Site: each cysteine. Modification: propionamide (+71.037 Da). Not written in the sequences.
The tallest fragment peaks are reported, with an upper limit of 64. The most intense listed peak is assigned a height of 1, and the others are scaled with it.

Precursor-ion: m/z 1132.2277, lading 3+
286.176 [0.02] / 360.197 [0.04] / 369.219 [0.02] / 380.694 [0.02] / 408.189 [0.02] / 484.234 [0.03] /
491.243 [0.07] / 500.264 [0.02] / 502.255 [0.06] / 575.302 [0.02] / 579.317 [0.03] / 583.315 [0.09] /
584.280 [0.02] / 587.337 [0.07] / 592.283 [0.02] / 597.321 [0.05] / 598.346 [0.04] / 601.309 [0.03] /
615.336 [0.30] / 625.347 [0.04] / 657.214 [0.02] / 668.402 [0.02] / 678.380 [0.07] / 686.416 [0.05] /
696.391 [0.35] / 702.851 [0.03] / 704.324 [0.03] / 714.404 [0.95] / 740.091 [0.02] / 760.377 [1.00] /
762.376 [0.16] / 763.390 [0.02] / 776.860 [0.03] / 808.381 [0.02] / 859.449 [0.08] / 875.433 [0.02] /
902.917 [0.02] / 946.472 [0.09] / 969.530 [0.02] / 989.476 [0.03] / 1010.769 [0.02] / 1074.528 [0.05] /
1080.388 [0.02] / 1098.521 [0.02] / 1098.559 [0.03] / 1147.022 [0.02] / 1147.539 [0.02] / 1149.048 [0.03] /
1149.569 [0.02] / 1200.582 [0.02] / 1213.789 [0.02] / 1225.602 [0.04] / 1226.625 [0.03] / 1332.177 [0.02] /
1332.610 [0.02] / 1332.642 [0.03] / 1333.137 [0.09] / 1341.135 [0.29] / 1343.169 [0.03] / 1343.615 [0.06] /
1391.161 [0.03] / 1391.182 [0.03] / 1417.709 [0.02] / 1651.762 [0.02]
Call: ATLTDLVPGTEYGVGISAVM(+15.99)NSQQSVPATMNAR
Conf.: fairly confident
Modifications: oxidation on M20 | Calculated mass: 3393.6545 Da | Precursor error: +2.0 ppm | Share of listed intensity explained: 73% | Cleavages seen: 14 of 32 | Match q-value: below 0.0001 | Taxon: Homo sapiens | Precursor neutral mass: 3393.661 Da
Peak annotations:
y7: 760.377
b7: 714.404
b7-H2O: 696.391
b6: 615.336
y26++: 1341.135
y9: 946.472
y8: 859.449
y4: 491.243
a6: 587.337
b5: 502.255
b6-H2O: 597.321
y10: 1074.528
y3: 360.197
b5-H2O: 484.234
y19++: 989.476
y22++: 1149.048
b11: 1098.559
y5: 592.283
b10: 969.530
y26-NH3++: 1332.610
b14: 1417.709
b3: 286.176
b4-H2O: 369.219
y7++: 380.694

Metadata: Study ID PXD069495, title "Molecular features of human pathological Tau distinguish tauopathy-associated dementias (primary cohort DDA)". The sample was taken from Homo sapiens. Conditions of this sample: material: cerebral cortex; clinical group: chronic traumatic encephalopathy; extract: sarkosyl-insoluble fraction. Digestion protease: trypsin. These spectra were measured on timsTOF Pro.